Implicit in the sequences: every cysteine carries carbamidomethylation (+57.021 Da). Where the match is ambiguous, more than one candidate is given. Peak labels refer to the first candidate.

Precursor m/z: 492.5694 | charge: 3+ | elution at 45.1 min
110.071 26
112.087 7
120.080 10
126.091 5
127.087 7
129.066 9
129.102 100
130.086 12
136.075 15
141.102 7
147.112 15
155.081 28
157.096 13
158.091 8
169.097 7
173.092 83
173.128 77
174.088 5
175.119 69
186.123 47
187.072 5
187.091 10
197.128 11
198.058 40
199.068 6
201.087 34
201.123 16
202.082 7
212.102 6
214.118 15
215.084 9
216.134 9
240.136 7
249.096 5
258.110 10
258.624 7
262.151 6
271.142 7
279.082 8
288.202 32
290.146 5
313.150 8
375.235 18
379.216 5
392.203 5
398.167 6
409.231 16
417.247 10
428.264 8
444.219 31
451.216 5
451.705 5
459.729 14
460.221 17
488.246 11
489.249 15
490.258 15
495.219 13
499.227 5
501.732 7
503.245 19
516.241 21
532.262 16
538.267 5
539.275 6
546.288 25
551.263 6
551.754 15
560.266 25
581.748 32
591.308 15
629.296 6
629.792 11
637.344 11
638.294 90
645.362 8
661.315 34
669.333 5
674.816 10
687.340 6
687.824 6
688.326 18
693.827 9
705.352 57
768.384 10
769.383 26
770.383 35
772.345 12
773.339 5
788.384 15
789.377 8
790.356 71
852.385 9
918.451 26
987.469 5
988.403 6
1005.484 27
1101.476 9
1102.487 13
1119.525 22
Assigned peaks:
y1+: 175.119
y2+: 288.202
y3+: 417.247
y4+: 546.288
y5+: 661.315
y6+: 790.356
y7+: 918.451
y7++: 459.729
y8+: 1005.484
y8++: 503.245
y9+: 1119.525
y9++: 560.266
b2+: 201.087
b3+: 258.110
y1-NH3+: 158.091
y6-H2O+: 772.345
y7-NH3++: 451.216
y8-H2O+: 987.469
y9-H2O++: 551.263
y9-NH3++: 551.754
y11-NH3++: 629.792
y12-H2O++: 693.827
a2+: 173.092
internal-GVN: 271.142
imm(R-NH3): 112.087
Shortlist: {"AEGVNSKEDEELR": 0.99}
PTMs: none | Bonds covered: 11 of 12 | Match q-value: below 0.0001 | Source protein: Translation initiation factor eIF2B subunit epsilon (Eif2b5, Q8CHW4) | Residues: 495-507 | Precursor neutral mass: 1474.686 Da
Another precursor seems to contribute: MM(ox)NTDLSR, 2+, precursor 492.22. Ions: y2+ 262.151, b2+ 279.082, y3+ 375.235, y4+ 490.258, y5+ 591.308, y6+ 705.352, y7+ 852.385

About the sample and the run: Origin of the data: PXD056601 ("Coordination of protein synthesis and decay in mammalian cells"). The sample was obtained from Mus musculus. Enzyme used for proteolysis: trypsin. Instrument: Orbitrap Exploris 480; fragmentation: HCD.